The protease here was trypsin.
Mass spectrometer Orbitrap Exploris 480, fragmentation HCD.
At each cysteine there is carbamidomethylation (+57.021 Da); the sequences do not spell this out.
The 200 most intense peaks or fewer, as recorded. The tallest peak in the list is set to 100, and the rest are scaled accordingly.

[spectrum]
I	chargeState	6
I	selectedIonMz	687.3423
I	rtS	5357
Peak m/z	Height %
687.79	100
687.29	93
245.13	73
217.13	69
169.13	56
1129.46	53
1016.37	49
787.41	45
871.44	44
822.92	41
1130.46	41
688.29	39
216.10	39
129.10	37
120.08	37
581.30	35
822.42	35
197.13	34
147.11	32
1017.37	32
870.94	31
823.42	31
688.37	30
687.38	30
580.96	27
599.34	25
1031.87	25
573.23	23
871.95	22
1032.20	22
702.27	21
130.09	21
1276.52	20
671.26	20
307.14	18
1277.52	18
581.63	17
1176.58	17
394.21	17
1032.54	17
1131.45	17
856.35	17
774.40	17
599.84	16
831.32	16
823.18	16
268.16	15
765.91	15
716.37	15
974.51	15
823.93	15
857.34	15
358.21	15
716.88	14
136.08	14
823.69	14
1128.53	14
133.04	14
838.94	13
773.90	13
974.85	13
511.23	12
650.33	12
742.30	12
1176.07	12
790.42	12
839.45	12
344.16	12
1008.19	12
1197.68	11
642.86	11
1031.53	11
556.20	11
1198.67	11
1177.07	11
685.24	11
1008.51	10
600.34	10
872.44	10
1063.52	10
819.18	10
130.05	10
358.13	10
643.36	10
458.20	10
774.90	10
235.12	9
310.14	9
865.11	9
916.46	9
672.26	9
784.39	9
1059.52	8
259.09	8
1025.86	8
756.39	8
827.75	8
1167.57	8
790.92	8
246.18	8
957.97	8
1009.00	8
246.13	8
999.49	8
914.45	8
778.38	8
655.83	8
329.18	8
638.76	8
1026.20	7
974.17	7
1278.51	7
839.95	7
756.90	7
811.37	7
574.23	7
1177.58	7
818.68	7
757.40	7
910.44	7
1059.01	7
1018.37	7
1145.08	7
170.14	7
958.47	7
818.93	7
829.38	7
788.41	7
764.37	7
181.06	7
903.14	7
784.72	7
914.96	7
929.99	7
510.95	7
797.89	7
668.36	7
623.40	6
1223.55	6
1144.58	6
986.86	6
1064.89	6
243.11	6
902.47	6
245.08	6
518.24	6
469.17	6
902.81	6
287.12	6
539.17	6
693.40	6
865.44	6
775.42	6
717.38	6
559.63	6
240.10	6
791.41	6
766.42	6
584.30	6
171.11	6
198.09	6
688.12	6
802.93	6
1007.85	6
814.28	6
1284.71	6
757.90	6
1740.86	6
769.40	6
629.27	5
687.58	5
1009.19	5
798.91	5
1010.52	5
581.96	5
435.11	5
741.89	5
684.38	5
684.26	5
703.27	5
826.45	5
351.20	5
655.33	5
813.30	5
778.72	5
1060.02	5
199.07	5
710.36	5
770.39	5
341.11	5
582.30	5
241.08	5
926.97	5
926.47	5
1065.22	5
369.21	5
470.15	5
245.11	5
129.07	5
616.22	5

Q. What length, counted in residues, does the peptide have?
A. The peptide is 36 residues long.

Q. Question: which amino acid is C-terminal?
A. K, that is, lysine.

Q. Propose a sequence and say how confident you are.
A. SQQNDEEPVATSQLLKPHTTSSPPDM[Oxidation]SPFFLRQYVK
Probability correct: 99%

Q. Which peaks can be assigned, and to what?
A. y14 2+ iso1 871.44, y13 2+ iso1 822.92, b2 216.10, y1-H2O 129.10, imm. F 120.08, y14 3+ iso1 581.30, y13 2+ 822.42, y1 147.11, y14 2+ 870.94, y13 2+ iso2 823.42, y14 3+ 580.96, y9 2+ 599.34, y27 3+ iso1 1031.87, b5 573.23, y14 2+ iso2 871.95, y27 3+ iso2 1032.20, b6 702.27, y1-NH3 130.09, y14 3+ iso2 581.63, y20 2+ iso1 1176.58, y27 3+ iso3 1032.54, y12 2+ iso1 774.40, y9 2+ iso1 599.84, b7 831.32, int(PVA) 268.16, y11 2+ 716.37, y25 3+ iso1 974.51, y13 2+ iso3 823.93, y11 2+ iso1 716.88, imm. Y 136.08, y14-CH4SO 2+ 838.94, y12 2+ 773.90, y25 3+ iso2 974.85, y20 2+ 1176.07, y13-CH4SO 2+ 790.42, y14-CH4SO 2+ iso1 839.45, b3 344.16, y26 3+ iso1 1008.19, y9 1197.68, y10 2+ 642.86, y27 3+ 1031.53, b5-NH3 556.20, y20 2+ iso2 1177.07, b6-NH3 685.24, y9 2+ iso2 600.34, y14 2+ iso3 872.44, int(QND) 358.13, y10 2+ iso1 643.36, b4 458.20, y12 2+ iso2 774.90, int(PPD) 310.14, y20 3+ 784.39, y18 2+ iso1 1059.52, y20-NH3 2+ 1167.57, y13-CH4SO 2+ iso1 790.92, y2 246.18, y16 2+ 957.97, y17-H2O 2+ 999.49, y15 2+ 914.45, int(SQL) 329.18, y25 3+ 974.17, y14-CH4SO 2+ iso2 839.95, b5 iso1 574.23, y20 2+ iso3 1177.58, y18 2+ 1059.01, y16 2+ iso1 958.47, y23 3+ iso2 903.14, y20 3+ iso1 784.72, y15 2+ iso1 914.96, y23 3+ 902.47, y23 3+ iso1 902.81, y5 693.40, y11 2+ iso2 717.38, y13-CH4SO 2+ iso2 791.41, int(PVATSQ) 584.30, b2-H2O 198.09, y26 3+ 1007.85, b7-NH3 814.28, y10 1284.71, y14 1740.86, y14 3+ iso3 581.96, y12-CH4SO 2+ 741.89, y11-CH4SO 2+ 684.38, b6-H2O 684.26, b7-H2O 813.30, y18 2+ iso2 1060.02, b2-NH3 199.07, int(PVAT) 369.21

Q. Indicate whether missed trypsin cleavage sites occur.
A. 1, located after R32.

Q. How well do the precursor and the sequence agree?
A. The m/z should be 687.3415 in theory, so the error is +1.1 ppm.

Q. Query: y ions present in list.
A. y1, y2, y5, y9, y10, y11, y12, y13, y14, y15, y16, y18, y20, y23, y25, y26 and y27.